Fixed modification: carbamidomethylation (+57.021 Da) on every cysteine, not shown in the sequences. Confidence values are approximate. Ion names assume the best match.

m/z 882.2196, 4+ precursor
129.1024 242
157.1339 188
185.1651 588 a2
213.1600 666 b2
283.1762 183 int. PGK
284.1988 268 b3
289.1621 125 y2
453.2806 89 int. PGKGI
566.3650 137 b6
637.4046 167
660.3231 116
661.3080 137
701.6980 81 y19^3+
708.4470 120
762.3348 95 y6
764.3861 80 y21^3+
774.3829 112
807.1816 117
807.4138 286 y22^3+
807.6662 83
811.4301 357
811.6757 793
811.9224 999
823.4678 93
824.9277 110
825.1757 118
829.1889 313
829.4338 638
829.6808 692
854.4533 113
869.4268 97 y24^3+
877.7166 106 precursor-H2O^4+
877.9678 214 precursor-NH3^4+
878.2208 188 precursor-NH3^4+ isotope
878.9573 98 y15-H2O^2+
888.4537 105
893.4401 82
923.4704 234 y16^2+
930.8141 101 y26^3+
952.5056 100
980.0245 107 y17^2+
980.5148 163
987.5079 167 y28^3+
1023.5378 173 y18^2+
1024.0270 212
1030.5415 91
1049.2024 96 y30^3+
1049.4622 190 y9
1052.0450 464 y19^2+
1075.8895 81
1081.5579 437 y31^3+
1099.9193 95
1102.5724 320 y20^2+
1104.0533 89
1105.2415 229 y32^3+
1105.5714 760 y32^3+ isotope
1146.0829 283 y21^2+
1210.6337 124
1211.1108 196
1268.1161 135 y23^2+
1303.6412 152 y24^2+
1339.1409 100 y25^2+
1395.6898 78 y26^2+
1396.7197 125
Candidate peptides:
1. IVAPGKGILAADESTGSIAKRLQSIGTENTEENR (99%)
Modifications: none | Intensity explained: 51% | Protein: Fructose-bisphosphate aldolase A (ALDOA, P04075) | Residues: 23-56 | Precursor neutral mass: 3524.849 Da

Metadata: The sample comes from Homo sapiens. Proteolysis: trypsin. Fragmentation technique: HCD.